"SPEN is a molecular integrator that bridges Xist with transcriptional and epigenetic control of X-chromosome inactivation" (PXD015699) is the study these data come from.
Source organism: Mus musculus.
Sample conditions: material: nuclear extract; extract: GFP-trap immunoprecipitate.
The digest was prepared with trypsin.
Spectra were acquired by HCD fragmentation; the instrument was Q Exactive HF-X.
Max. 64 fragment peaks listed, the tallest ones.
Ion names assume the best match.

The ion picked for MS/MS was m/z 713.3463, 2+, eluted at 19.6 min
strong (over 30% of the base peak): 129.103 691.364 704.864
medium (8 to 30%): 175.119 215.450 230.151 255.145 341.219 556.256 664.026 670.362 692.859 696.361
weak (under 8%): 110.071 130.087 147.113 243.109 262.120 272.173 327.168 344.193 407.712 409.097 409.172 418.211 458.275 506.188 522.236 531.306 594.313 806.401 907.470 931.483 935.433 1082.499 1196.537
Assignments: 175.12 y1, 594.31 y5, 691.36 y6, 806.40 y7, 935.43 y8, 1082.50 y9, 1196.54 y10, 230.15 b2, 344.19 b3, 522.24 b9++, 327.17 b3-NH3, 262.12 int NF, 506.19 int NFED, 110.07 imm H
Leading candidate: TKNFEDPPNHAR
Confidence: 99%
Modifications: none; Calculated mass: 1424.6797 Da; Share of listed intensity explained: 43%; Backbone bonds with an ion: 8 of 11; Protein: DNA (cytosine-5)-methyltransferase 1 (Dnmt1, P13864); Residues: 1096-1107; Species: Mus musculus